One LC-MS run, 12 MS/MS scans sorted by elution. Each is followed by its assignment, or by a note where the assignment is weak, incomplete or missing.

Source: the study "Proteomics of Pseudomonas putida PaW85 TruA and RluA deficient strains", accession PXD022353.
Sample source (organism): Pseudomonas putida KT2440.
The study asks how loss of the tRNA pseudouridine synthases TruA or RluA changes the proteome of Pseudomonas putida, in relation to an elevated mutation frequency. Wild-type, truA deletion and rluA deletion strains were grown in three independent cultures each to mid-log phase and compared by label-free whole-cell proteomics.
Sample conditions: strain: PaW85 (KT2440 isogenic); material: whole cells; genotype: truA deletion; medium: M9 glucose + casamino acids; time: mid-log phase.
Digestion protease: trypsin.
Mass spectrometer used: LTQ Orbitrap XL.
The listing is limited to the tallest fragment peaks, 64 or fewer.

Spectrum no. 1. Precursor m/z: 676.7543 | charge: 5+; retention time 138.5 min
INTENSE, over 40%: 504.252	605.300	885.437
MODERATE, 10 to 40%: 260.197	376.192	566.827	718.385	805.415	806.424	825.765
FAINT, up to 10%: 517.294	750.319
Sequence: AIKHGAVLENVVLDANKHADYTDVSLTQNSR as its M+1 isotope - 0.65 / AIKHGAVLENVVINDAKHADYTDVSLTQNSR as its M+1 isotope - 0.25
Different peptides fit this precursor.
Peak annotations under the best match: y3 at 376.192, y4 at 504.252, b10++ at 517.294, b11++ at 566.827, y5 at 605.300, y6 at 718.385, y7 at 805.415, y7 iso1 at 806.424, b23+++ at 825.765

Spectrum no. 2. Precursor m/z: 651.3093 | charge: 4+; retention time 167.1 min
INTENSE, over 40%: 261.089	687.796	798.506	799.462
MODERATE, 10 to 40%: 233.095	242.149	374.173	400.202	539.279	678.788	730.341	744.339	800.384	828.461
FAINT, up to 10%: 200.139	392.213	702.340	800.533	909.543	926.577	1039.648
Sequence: DGHEDYIRETTGLVTDPYFSGTK as its M+1 isotope - 0.90
Calculated mass: 2600.2031 Da | Organism: Pseudomonas putida
Peak annotations: y4 at 392.213, y7++ at 400.202, y5 at 539.279, b12-H2O++ at 678.788, b12++ at 687.796, y6 at 702.340, b13++ at 744.339

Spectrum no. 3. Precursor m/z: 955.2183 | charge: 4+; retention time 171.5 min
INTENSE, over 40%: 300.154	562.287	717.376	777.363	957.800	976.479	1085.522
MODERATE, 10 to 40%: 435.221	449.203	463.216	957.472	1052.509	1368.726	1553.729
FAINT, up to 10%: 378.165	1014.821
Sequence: LADYVVDIGPGAGVHGGQIVAEGSPQEVMDHPDSLTGK as its M+2 isotope - 0.55
Peak annotations: b3 at 300.154, internal DYV at 378.165, a4 at 435.221, internal ADYV at 449.203, b4 at 463.216, b5 at 562.287, y7 at 717.376, y14++ at 777.363, y29+++ at 957.472, y29+++ iso1 at 957.800, y30+++ at 976.479, y32+++ at 1052.509, y33+++ at 1085.522, y14 at 1553.729

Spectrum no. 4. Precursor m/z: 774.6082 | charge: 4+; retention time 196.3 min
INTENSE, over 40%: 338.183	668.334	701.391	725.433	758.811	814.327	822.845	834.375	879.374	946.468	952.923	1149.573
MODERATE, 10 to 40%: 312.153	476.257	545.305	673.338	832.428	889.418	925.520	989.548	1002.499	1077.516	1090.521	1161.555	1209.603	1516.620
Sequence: IYANEGVAQMLFLQSDEEC(+57.02)EVSYKDR as its M+1 isotope - 0.90
Calculated mass: 3093.4060 Da | Organism: Pseudomonas putida
Peak annotations: y5 at 668.334, y12++ at 758.811, y13-NH3++ at 814.327, y13++ at 822.845, y14++ at 879.374, b9 at 946.468, y15++ at 952.923, b10 at 1077.516, y12 at 1516.620

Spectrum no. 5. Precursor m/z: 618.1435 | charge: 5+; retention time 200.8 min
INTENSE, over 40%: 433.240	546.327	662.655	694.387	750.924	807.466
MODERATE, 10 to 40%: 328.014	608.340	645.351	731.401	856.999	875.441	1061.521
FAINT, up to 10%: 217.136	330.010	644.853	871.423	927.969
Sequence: VIGKLDVEAPHEVLLVLDAGTGQNAISQAK as its M+1 isotope - 0.90
Calculated mass: 3084.6819 Da | Organism: Pseudomonas putida
Peak annotations: y4 at 433.240, y5 at 546.327, b12++ at 644.853, b12++ iso1 at 645.351, b13++ at 694.387, y7 at 731.401, b14++ at 750.924, b15++ at 807.466, b16++ at 856.999

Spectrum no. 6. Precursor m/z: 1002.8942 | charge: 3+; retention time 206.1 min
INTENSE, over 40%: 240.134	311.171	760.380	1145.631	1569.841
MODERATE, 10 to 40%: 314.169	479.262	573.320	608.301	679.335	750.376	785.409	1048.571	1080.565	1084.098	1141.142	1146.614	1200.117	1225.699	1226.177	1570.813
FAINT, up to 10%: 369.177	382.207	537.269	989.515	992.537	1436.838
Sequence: IAELEGLIALGDKIPVNNPPNPIHTEIK as its M+1 isotope - 0.60
Peak annotations: internal PVN at 311.171, b3 at 314.169, y10++ at 573.320, y9 at 1048.571, y20++ at 1084.098, y10 at 1145.631, y23++ at 1225.699, b14 at 1436.838, y14 at 1569.841

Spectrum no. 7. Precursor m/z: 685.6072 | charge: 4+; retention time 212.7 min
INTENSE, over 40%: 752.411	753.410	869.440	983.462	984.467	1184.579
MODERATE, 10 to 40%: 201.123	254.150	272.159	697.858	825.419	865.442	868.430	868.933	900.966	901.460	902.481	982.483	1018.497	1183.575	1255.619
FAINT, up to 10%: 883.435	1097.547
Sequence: EAKAEPQALAEQIDLLGGMLQDNRK as its M+1 isotope - 0.60
Peak annotations: b8 at 825.419, y15++ at 865.442, y16++ at 900.966, y16++ iso1 at 901.460, y9 at 1018.497

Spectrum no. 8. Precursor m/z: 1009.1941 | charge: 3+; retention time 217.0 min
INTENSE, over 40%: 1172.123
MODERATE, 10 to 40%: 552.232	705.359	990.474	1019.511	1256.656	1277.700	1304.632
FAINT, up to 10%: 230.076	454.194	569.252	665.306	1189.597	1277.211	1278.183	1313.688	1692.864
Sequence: ELDNPIPTEPLLFIKPGSC(+57.02)VVPAEGGFK as its M+1 isotope - 0.60
Peak annotations: internal DN at 230.076, b4-H2O at 454.194, b5-NH3 at 552.232, b5 at 569.252, b6-NH3 at 665.306, y7 at 705.359, y22++ at 1172.123, y24++ at 1277.211, y13 at 1304.632, y16 at 1692.864

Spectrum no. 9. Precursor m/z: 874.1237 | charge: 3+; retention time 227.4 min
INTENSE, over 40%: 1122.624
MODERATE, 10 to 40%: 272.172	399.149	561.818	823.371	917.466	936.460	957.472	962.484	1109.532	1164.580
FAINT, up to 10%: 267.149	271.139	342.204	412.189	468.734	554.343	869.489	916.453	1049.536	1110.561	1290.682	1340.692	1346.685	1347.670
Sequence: HTPC(+57.02)EVVLLDISMPGVNGLEAIPR as its M+3 isotope - 0.90
Calculated mass: 2616.3404 Da | Organism: Pseudomonas putida
Peak annotations: internal GVN at 271.139, y2 at 272.172, internal LLD at 342.204, b7++ at 412.189, b8++ at 468.734, y11++ at 561.818, b7 at 823.371, y8 at 869.489, b8 at 936.460, b9 at 1049.536, y11 at 1122.624, b10 at 1164.580, y13 at 1340.692, b12-H2O at 1346.685

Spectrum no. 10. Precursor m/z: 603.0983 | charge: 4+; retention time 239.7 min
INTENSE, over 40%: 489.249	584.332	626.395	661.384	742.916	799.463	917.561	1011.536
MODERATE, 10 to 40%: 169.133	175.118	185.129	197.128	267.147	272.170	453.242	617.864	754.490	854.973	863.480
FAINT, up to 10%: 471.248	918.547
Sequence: IAAGASLVQIYSGFIYKGPALIR as its M+1 isotope - 0.99
Calculated mass: 2407.3628 Da | Organism: Pseudomonas putida
Peak annotations: y1 at 175.118, b2 at 185.129, b6-H2O at 453.242, b6 at 471.248, b7 at 584.332, y11++ at 617.864, y6 at 626.395, y12++ at 661.384, y13++ at 742.916, y7 at 754.490, y14++ at 799.463, y15-NH3++ at 854.973, y15++ at 863.480, y8 at 917.561

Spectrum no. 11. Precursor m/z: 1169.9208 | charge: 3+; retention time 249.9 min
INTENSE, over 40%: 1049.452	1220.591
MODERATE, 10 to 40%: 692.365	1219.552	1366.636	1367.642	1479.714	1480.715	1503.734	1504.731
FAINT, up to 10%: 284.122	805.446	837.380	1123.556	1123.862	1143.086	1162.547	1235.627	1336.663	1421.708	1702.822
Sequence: IAAIEGHWEN(+0.98)KPGEATPLILFGIPDMEAETTR - 0.40 / IAAIEGHWENKPGEATPLILFGIPDMEAETTR as its M+1 isotope - 0.20
Either deamidation, or the instrument picked a heavier isotope.
Peak annotations under the best match: internal PGE at 284.122, b7 at 692.365, y7 at 837.380, y9 at 1049.452, y10 at 1162.547, y11 at 1219.552, y12 at 1366.636, y12 iso1 at 1367.642, y13 at 1479.714, y13 iso1 at 1480.715

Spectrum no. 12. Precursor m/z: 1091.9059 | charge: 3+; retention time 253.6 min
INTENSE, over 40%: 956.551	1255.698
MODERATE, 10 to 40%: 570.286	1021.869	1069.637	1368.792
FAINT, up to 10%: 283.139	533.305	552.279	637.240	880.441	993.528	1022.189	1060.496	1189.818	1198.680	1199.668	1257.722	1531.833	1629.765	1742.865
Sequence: VTSPGQPNVLTGTDFDLYIGELPVNITGTVR - 0.90
Calculated mass: 3272.6929 Da | Organism: Pseudomonas putida
Peak annotations: internal PGQ at 283.139, y5 at 533.305, b6-H2O at 552.279, b6 at 570.286, b9 at 880.441, y9 at 956.551, b10 at 993.528, y10 at 1069.637, y11 at 1198.680, y12 at 1255.698, y13 at 1368.792, y14 at 1531.833, b16 at 1629.765, b17 at 1742.865